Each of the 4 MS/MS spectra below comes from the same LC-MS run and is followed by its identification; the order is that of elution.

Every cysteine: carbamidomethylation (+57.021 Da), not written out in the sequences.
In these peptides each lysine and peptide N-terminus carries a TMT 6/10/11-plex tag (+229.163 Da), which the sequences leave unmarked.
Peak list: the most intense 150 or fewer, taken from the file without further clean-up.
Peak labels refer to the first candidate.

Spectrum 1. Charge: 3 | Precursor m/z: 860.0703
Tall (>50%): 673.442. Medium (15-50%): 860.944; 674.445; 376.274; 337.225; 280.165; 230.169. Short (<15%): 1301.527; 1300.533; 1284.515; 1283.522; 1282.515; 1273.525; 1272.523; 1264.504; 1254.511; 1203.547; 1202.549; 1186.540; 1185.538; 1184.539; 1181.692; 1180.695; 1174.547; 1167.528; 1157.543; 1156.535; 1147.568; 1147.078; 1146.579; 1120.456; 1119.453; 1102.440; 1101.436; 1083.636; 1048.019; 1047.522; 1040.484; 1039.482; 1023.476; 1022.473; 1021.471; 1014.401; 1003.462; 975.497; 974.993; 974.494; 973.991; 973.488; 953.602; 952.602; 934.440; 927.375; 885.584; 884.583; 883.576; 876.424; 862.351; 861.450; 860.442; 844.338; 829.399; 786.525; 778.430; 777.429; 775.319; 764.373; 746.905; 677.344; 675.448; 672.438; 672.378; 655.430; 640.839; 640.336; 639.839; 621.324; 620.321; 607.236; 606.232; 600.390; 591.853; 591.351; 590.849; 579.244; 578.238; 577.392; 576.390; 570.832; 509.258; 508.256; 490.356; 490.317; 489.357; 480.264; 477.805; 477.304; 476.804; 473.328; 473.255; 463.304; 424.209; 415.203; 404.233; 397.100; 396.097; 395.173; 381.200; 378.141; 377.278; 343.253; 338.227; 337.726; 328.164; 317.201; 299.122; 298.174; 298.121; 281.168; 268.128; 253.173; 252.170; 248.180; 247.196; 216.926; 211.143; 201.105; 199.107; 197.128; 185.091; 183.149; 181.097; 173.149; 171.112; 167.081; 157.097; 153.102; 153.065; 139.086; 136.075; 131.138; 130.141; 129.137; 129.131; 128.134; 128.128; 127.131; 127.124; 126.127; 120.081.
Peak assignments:
120.081 immonium F
126.127 reporter
127.124 reporter
127.131 reporter
128.128 reporter
128.134 reporter
129.131 reporter
129.137 reporter
130.141 reporter
131.138 reporter
136.075 immonium Y
157.097 int(PS-28)
167.081 int(PS-18)
183.149 int(PI-28)
185.091 int(PS)
211.143 int(PI)
230.169 intact tag
280.165 int(IPS-18)
281.168 int(IPS-18) isotope
298.174 int(IPS)
317.201 b(1)
337.225 y(4)(2+)
337.726 y(4)(2+) isotope
338.227 y(4)(2+) 2nd isotope
376.274 y(1)
377.278 y(1) isotope
378.141 int(S[+79.9663]PI)
396.097 int(PMS[+79.9663])
397.100 int(PMS[+79.9663]) isotope
404.233 b(2)
473.255 b(3)-98
476.804 y(7)-98(2+)
477.304 y(7)-98(2+) isotope
477.805 y(7)-98(2+) 2nd isotope
489.357 y(2)
490.356 y(2) isotope
576.390 y(3)
577.392 y(3) isotope
590.849 y(9)-98(2+)
591.351 y(9)-98(2+) isotope
591.853 y(9)-98(2+) 2nd isotope
606.232 int(PMS[+79.9663]PI)
607.236 int(PMS[+79.9663]PI) isotope
620.321 b(4)-98
621.324 b(4)-98 isotope
639.839 y(9)(2+)
640.336 y(9)(2+) isotope
640.839 y(9)(2+) 2nd isotope
655.430 y(4)-18
672.378 y(10)-98(2+)
673.442 y(4)
674.445 y(4) isotope
675.448 y(4) 2nd isotope
677.344 b(5)-98
764.373 b(6)-98
775.319 b(5)
786.525 y(5)
844.338 b(6)-18
862.351 b(6)
883.576 y(6)
884.583 y(6) isotope
885.584 y(6) 2nd isotope
952.602 y(7)-98
953.602 y(7)-98 isotope
1039.482 b(9)-98
1040.484 b(9)-98 isotope
1083.636 y(8)-98
1119.453 b(9)-18
1120.456 b(9)-18 isotope
1180.695 y(9)-98
1181.692 y(9)-98 isotope
1202.549 b(10)-98
1203.547 b(10)-98 isotope
1272.523 a(10)
1273.525 a(10) isotope
1282.515 b(10)-18
1283.522 b(10)-18 isotope
1284.515 b(10)-18 2nd isotope
1300.533 b(10)
1301.527 b(10) isotope
Best hit: SSS[+79.9663]FGSTSSYPMS[+79.9663]PIPSIK
Estimated confidence: highly likely
Residues whose order the peaks leave open: S3-G5, T7-Y10, P11-S13

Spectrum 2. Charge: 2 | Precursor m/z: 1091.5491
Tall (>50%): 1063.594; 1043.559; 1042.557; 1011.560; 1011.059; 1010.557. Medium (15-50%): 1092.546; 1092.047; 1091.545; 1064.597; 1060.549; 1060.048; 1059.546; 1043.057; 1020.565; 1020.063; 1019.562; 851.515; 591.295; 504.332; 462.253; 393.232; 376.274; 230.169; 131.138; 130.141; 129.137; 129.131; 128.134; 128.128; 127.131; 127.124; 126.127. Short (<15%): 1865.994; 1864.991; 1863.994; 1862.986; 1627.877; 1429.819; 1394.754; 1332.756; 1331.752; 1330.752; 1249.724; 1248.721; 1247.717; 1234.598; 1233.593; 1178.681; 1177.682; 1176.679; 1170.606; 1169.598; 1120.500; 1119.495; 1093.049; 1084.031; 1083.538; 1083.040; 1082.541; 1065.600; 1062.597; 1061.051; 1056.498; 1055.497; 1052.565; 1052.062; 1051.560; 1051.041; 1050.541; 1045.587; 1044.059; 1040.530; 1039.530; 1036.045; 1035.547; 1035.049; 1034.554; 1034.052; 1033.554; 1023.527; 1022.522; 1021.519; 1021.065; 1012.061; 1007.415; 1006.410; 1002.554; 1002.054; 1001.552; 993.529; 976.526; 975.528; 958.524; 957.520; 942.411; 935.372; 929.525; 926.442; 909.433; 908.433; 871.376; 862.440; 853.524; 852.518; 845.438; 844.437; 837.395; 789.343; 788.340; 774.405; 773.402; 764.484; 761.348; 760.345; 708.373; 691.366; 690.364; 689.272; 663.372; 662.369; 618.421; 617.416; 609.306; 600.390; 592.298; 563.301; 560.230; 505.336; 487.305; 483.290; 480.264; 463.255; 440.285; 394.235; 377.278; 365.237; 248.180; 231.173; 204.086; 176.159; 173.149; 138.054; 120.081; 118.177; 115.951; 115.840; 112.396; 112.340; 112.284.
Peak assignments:
120.081 immonium F
126.127 reporter
127.124 reporter
127.131 reporter
128.128 reporter
128.134 reporter
129.131 reporter
129.137 reporter
130.141 reporter
131.138 reporter
230.169 intact tag
231.173 intact tag isotope
365.237 a(1)
376.274 y(1)
377.278 y(1) isotope
393.232 b(1)
394.235 b(1) isotope
462.253 b(2)-98
463.255 b(2)-98 isotope
487.305 y(2)-17
504.332 y(2)
505.336 y(2) isotope
560.230 b(2)
591.295 b(3)-98
592.298 b(3)-98 isotope
600.390 y(3)-17
617.416 y(3)
618.421 y(3) isotope
689.272 b(3)
690.364 b(4)-98
691.366 b(4)-98 isotope
760.345 a(4)
761.348 a(4) isotope
764.484 y(4)
788.340 b(4)
789.343 b(4) isotope
837.395 b(5)-98
851.515 y(5)
852.518 y(5) isotope
853.524 y(5) 2nd isotope
871.376 b(5)-64
908.433 b(6)-98
909.433 b(6)-98 isotope
935.372 b(5)
942.411 b(6)-64
1006.410 b(6)
1007.415 b(6) isotope
1021.519 b(7)-98
1022.522 b(7)-98 isotope
1023.527 b(7)-98 2nd isotope
1042.557 precursor-98(2+)
1043.057 precursor-98(2+) isotope
1043.559 precursor-98(2+) 2nd isotope
1044.059 precursor-98(2+) 3rd isotope
1045.587 y(7)-18
1055.497 b(7)-64
1056.498 b(7)-64 isotope
1059.546 precursor-64(2+)
1060.048 precursor-64(2+) isotope
1060.549 precursor-64(2+) 2nd isotope
1061.051 precursor-64(2+) 3rd isotope
1063.594 y(7)
1064.597 y(7) isotope
1065.600 y(7) 2nd isotope
1082.541 precursor-18(2+)
1083.040 precursor-18(2+) isotope
1083.538 precursor-18(2+) 2nd isotope
1084.031 precursor-18(2+) 3rd isotope
1091.545 precursor(2+)
1092.047 precursor(2+) isotope
1092.546 precursor(2+) 2nd isotope
1093.049 precursor(2+) 3rd isotope
1119.495 b(7)
1120.500 b(7) isotope
1176.679 y(8)
1177.682 y(8) isotope
1178.681 y(8) 2nd isotope
1233.593 b(9)-98
1234.598 b(9)-98 isotope
1247.717 y(9)
1248.721 y(9) isotope
1249.724 y(9) 2nd isotope
1330.752 y(10)-64
1331.752 y(10)-64 isotope
1332.756 y(10)-64 2nd isotope
1394.754 y(10)
1429.819 y(11)-64
Best hit: YS[+79.9663]EVM[+15.9949]ALPDSFIQK
Estimated confidence: almost certain
Residues whose order the peaks leave open: P8-D9

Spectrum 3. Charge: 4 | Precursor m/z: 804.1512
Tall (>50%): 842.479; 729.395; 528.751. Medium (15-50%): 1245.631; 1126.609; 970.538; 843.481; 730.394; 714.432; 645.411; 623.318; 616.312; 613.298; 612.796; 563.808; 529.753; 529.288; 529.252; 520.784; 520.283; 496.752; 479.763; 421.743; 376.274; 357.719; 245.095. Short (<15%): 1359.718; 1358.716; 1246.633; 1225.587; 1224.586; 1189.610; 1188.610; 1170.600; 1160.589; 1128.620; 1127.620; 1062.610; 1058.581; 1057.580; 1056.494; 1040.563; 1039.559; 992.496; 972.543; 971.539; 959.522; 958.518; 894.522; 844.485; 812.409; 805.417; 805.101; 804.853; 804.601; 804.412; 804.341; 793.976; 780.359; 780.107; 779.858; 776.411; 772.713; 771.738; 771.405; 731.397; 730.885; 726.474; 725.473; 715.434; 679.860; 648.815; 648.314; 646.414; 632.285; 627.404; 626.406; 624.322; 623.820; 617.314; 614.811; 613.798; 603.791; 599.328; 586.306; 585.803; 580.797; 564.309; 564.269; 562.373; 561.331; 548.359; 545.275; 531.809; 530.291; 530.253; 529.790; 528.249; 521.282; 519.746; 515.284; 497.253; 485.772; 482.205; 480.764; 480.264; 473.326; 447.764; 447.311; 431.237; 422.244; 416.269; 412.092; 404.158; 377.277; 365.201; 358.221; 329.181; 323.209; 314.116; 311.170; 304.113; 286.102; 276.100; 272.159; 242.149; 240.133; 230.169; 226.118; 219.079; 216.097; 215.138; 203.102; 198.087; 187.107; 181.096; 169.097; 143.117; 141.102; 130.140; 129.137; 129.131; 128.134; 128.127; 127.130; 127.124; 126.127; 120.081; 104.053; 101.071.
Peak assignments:
101.071 immonium Q
104.053 immonium M
126.127 reporter
127.124 reporter
127.130 reporter
128.127 reporter
128.134 reporter
129.131 reporter
129.137 reporter
130.140 reporter
141.102 int(AP-28)
169.097 int(AP)
187.107 int(VS)
198.087 int(QS-18)
215.138 int(IT)
216.097 int(QS)
219.079 int(SM)
230.169 intact tag
240.133 int(AAP)
242.149 int(LQ)
245.095 int(PM[+15.9949])
272.159 int(GIT)
276.100 int(SMG)
286.102 int(TSD-18)
304.113 int(TSD)
311.170 int(AAPA)
323.209 y(4)(2+)
329.181 int(LQS)
357.719 y(5)-98(2+)
358.221 y(5)-98(2+) isotope
376.274 y(1)
377.277 y(1) isotope
404.158 int(QSMG)
412.092 int(PM[+15.9949]S[+79.9663])
431.237 y(6)-98(2+)
447.311 y(2)
479.763 y(7)-98(2+)
480.264 y(7)-98(2+) isotope
480.764 y(7)-98(2+) 2nd isotope
496.752 y(7)-64(2+)
497.253 y(7)-64(2+) isotope
515.284 y(8)-98(2+)
519.746 y(7)-18(2+)
528.751 y(7)(2+)
529.252 y(7)(2+) isotope
529.753 y(7)(2+) 2nd isotope
530.253 y(7)(2+) 3rd isotope
545.275 b(3)
548.359 y(3)
563.808 y(9)-98(2+)
564.269 y(8)(2+)
564.309 y(9)-98(2+) isotope
580.797 y(9)-64(2+)
599.328 y(10)-98(2+)
603.791 y(9)-18(2+)
612.796 y(9)(2+)
613.298 y(9)(2+) isotope
613.798 y(9)(2+) 2nd isotope
616.312 b(4)
617.314 b(4) isotope
627.404 y(4)-18
645.411 y(4)
646.414 y(4) isotope
648.314 y(10)(2+)
648.815 y(10)(2+) isotope
714.432 y(5)-98
715.434 y(5)-98 isotope
729.395 b(5)
730.394 b(5) isotope
731.397 b(5) 2nd isotope
812.409 y(5)
842.479 b(6)
843.481 b(6) isotope
844.485 b(6) 2nd isotope
958.518 y(7)-98
959.522 y(7)-98 isotope
970.538 b(7)
971.539 b(7) isotope
972.543 b(7) 2nd isotope
992.496 y(7)-64
1039.559 b(8)-18
1040.563 b(8)-18 isotope
1056.494 y(7)
1126.609 y(9)-98
1127.620 y(9)-98 isotope
1128.620 y(9)-98 2nd isotope
1160.589 y(9)-64
1170.600 b(9)-18
1188.610 b(9)
1189.610 b(9) isotope
1224.586 y(9)
1225.587 y(9) isotope
1245.631 b(10)
1246.633 b(10) isotope
1358.716 b(11)
1359.718 b(11) isotope
Best hit: EADALLQSMGITSDVSAAPAPM[+15.9949]S[+79.9663]PTAK
Estimated confidence: almost certain
Residues whose order the peaks leave open: E1-D3, S8-M9, T12-A17, P21-M22

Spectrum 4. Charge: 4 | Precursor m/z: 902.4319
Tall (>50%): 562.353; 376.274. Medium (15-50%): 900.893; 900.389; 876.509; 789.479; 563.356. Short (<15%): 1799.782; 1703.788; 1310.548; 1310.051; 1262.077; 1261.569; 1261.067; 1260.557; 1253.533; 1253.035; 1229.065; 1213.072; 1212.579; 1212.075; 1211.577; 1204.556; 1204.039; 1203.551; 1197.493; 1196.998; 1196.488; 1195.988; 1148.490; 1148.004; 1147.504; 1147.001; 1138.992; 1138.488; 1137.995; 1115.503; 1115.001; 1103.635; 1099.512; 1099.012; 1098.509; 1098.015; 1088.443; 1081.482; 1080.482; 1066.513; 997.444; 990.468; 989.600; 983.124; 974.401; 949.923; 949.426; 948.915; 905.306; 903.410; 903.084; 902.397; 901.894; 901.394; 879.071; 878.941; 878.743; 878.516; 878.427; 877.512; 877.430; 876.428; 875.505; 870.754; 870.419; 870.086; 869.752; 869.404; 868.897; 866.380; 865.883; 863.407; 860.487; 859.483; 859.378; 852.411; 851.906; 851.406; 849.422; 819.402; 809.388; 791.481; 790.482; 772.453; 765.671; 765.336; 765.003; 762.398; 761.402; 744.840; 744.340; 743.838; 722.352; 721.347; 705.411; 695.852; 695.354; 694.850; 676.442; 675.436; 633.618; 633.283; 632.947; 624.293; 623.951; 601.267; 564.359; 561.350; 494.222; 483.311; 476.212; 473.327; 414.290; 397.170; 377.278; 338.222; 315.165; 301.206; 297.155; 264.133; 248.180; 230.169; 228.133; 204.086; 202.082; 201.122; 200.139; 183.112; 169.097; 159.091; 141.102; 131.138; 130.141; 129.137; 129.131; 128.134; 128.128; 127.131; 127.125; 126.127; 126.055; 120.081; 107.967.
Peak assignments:
126.127 reporter
127.125 reporter
127.131 reporter
128.128 reporter
128.134 reporter
129.131 reporter
129.137 reporter
130.141 reporter
131.138 reporter
159.091 immonium W
183.112 int(IS-18)
200.139 int(NL-28)
201.122 int(IS)
202.082 int(SN)
228.133 int(NL)
230.169 intact tag
297.155 int(NIS-18)
301.206 b(1)
315.165 int(NIS)
338.222 y(3)(2+)
376.274 y(1)
377.278 y(1) isotope
397.170 int(PPSD)
414.290 b(2)
483.311 b(3)-98
494.222 int(PPPSD)
562.353 y(2)
563.356 y(2) isotope
564.359 y(2) 2nd isotope
624.293 int(PPSDIN)
675.436 y(3)
676.442 y(3) isotope
694.850 b(10)-98(2+)
695.354 b(10)-98(2+) isotope
695.852 b(10)-98(2+) 2nd isotope
743.838 b(10)(2+)
744.340 b(10)(2+) isotope
744.840 b(10)(2+) 2nd isotope
761.402 b(5)-98
762.398 b(5)-98 isotope
772.453 y(4)-17
789.479 y(4)
790.482 y(4) isotope
791.481 y(4) 2nd isotope
859.378 b(5)
859.483 y(5)-17
860.487 y(5)-17 isotope
865.883 b(12)(2+)
866.380 b(12)(2+) isotope
876.428 b(6)-98
876.509 y(5)
877.430 b(6)-98 isotope
877.512 y(5) isotope
878.427 y(20)(3+)
878.516 y(5) 2nd isotope
900.389 b(13)-98(2+)
900.893 b(13)-98(2+) isotope
901.394 b(13)-98(2+) 2nd isotope
901.894 b(13)-98(2+) 3rd isotope
948.915 b(14)-98(2+)
974.401 b(6)
989.600 y(6)
990.468 b(7)-98
997.444 b(15)-98(2+)
1088.443 b(7)
1103.635 y(7)
1147.001 b(18)-98(2+)
1147.504 b(18)-98(2+) isotope
1148.004 b(18)-98(2+) 2nd isotope
1195.988 b(18)(2+)
1196.488 b(18)(2+) isotope
1196.998 b(18)(2+) 2nd isotope
1197.493 b(18)(2+) 3rd isotope
1203.551 b(19)-98(2+)
1260.557 b(20)-98(2+)
1261.067 b(20)-98(2+) isotope
1261.569 b(20)-98(2+) 2nd isotope
1262.077 b(20)-98(2+) 3rd isotope
1799.782 b(13)-98
Best hit: ALS[+79.9663]YDDNLERPM[+15.9949]S[+79.9663]PPPSDINISNLWK
Estimated confidence: almost certain
Residues whose order the peaks leave open: S3-D5, L8-R10, P11-M12, S13-D18

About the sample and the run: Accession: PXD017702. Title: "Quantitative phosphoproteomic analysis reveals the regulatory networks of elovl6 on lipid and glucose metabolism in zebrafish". The sample is from Danio rerio. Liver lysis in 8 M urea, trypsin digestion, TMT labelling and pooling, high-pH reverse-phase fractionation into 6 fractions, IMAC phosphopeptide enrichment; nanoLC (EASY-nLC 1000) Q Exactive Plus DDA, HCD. Experimental condition: material: liver; extract: IMAC phosphopeptide enrichment; tmt mix: wild type and elovl6 knockout livers. Peptides were generated by digestion with trypsin. Instrument: Q Exactive Plus (fragmentation by HCD).